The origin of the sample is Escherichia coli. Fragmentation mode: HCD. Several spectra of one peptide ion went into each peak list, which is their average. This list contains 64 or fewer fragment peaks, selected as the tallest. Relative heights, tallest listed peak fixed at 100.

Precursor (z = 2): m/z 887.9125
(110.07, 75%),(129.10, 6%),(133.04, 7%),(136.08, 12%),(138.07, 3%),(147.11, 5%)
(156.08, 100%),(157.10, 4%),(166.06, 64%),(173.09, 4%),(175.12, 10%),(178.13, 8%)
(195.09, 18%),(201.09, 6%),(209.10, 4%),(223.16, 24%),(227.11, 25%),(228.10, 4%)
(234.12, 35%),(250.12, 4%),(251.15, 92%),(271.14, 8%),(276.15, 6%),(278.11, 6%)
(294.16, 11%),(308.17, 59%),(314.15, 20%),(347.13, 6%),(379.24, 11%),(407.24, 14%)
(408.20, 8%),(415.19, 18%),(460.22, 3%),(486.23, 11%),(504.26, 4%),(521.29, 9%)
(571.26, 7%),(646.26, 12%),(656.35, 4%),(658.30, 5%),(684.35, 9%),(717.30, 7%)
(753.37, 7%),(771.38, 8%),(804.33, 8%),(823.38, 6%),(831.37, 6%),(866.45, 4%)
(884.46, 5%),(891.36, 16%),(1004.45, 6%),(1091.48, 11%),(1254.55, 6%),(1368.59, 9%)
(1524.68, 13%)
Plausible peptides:
  IHGVNYSISSAC[Carbamidomethyl]ATSAH, probability 99%
Modified residues: carbamidomethylation on C12; Formula: C74H115N23O26S; Theoretical neutral mass: 1773.8104 Da; Cleavages seen: 16 of 16; Protein: 3-oxoacyl-[acyl-carrier-protein] synthase 1 (fabB, P0A953); Residues: 152-168; Organism: Escherichia coli; Residues whose order the peaks leave open: none
Assignments:
- imm. H, 110.07
- internal GV-CO, 129.10
- imm. C(cam), 133.04
- imm. Y, 136.08
- y1-H2O, 138.07
- y1, 156.08
- internal GV, 157.10
- internal AT, 173.09
- internal HG, 195.09
- y2-H2O, 209.10
- a2, 223.16
- y2, 227.11
- internal NY-CO, 250.12
- b2, 251.15
- internal GVN, 271.14
- internal NY, 278.11
- internal HGV, 294.16
- b3, 308.17
- y3, 314.15
- a4, 379.24
- b4, 407.24
- internal HGVN, 408.20
- y4, 415.19
- y5, 486.23
- b5-NH3, 504.26
- b5, 521.29
- y6, 646.26
- a6, 656.35
- b6, 684.35
- y7, 717.30
- b7-H2O, 753.37
- b7, 771.38
- y8, 804.33
- y16(2+), 831.37
- b8-H2O, 866.45
- b8, 884.46
- y9, 891.36
- y10, 1004.45
- y11, 1091.48
- y12, 1254.55
- y13, 1368.59
- y15, 1524.68